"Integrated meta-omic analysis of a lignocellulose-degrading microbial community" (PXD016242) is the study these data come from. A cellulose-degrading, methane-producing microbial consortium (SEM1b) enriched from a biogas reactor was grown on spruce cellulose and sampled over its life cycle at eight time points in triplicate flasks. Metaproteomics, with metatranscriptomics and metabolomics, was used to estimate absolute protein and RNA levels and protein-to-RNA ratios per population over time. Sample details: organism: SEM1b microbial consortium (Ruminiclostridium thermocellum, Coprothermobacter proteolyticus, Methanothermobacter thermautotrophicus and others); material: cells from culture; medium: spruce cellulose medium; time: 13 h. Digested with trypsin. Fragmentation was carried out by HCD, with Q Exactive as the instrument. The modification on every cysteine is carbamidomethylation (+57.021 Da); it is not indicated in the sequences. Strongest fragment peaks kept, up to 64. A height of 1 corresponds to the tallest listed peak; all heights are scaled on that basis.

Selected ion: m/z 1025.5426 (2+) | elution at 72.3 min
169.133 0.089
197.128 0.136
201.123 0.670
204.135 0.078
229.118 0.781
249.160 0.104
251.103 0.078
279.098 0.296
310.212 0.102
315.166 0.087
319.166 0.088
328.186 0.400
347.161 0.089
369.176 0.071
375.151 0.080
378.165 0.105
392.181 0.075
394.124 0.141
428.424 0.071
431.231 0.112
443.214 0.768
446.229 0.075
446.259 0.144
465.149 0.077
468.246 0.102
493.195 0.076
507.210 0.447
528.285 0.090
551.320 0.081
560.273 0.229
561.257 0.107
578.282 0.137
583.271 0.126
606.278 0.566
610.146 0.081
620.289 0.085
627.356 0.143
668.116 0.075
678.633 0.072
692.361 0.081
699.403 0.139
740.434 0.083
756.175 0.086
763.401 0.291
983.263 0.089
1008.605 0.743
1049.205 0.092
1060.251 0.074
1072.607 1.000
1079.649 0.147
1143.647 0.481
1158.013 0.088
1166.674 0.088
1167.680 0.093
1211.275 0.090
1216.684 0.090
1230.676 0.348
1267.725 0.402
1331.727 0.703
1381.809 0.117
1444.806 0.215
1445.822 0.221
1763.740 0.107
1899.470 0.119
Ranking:
1. DLVDYITSAPVIAM[+15.9949]VIEGK: 99%
PTMs: oxidation on M14
Theoretical neutral mass: 2049.0704 Da
Mass error: +0.1 ppm
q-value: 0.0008
Organism: Methanothermobacter thermautotrophicus
Measured neutral mass: 2049.071 Da
Order not fixed by the main ion series: D1-L2, P10-I12, M14-V15, I16-E17, G18-K19
What each peak is: 204.135 [y2], 446.259 [y4], 692.361 [y6], 763.401 [y7], 1072.607 [y10], 1143.647 [y11], 1230.676 [y12], 1331.727 [y13], 1444.806 [y14], 229.118 [b2], 328.186 [b3], 443.214 [b4], 606.278 [b5], 315.166 [y3-18], 699.403 [y7-64], 1008.605 [y10-64], 1079.649 [y11-64], 1166.674 [y12-64], 1267.725 [y13-64], 201.123 [a2], 578.282 [a5], 169.133 [int PV-28], 197.128 [int PV], 251.103 [int DY-28], 279.098 [int DY], 310.212 [int PVI], 378.165 [int VDY], 392.181 [int DYI], 431.231 [int VIAM[+15.9949]], 528.285 [int PVIAM[+15.9949]], 627.356 [int PVIAM[+15.9949]V], 1167.680 [y12-64 M+1], 1445.822 [y14 M+1]